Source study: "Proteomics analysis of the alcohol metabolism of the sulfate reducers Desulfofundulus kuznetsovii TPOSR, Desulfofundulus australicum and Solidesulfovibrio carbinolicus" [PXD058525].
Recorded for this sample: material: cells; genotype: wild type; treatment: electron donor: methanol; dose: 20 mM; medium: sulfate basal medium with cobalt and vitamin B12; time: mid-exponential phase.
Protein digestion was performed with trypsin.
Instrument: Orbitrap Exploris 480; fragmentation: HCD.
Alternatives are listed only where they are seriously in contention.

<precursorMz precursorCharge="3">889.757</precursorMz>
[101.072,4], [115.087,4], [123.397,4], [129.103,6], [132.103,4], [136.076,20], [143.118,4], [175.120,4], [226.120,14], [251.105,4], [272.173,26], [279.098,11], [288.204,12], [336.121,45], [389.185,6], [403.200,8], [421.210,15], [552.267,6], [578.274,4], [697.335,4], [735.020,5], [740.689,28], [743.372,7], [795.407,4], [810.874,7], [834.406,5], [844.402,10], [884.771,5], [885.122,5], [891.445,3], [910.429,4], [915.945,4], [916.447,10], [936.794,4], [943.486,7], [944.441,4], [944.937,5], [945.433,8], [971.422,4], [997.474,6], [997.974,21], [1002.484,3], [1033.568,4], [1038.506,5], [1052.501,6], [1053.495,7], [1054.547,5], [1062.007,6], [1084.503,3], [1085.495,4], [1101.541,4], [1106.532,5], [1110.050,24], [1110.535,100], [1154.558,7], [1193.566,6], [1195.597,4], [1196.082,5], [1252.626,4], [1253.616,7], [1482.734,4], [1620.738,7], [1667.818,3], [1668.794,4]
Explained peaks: y1 +R at 175.120 | y6 at 795.407 | y7 +D at 910.429 | y8 +K at 1038.506 | y10 +VD at 1252.626 | y13 +WTQ at 1667.818 | y13^2 at 834.406 | y14^2 +Y at 915.945 | y15^2 +Y at 997.474 | y17^2 +PQ at 1110.050 | b2 +YD at 279.098 | b3 +G at 336.121 | y16-H2O^2 at 1052.501 | a2 at 251.105 | internal-PQY at 389.185 | Q immonium at 101.072 | Y immonium at 136.076
Hits: {"YDGLPQYYWTQVDKDKDEFTR": "firm, 99%"}
PTMs: none
Elemental formula: C122H171N29O39
Monoisotopic mass: 2666.2289 Da
Bonds covered: 11 of 20
Source protein: SufD family Fe-S cluster assembly protein (C3Y92_11280, A0A4P6HNY0)
Position in protein: 78-98
Measured neutral mass: 2666.249 Da
Stretches of unproven order: Y1-D2, P5-Q6, W9-Q11, V12-D13, K16-T20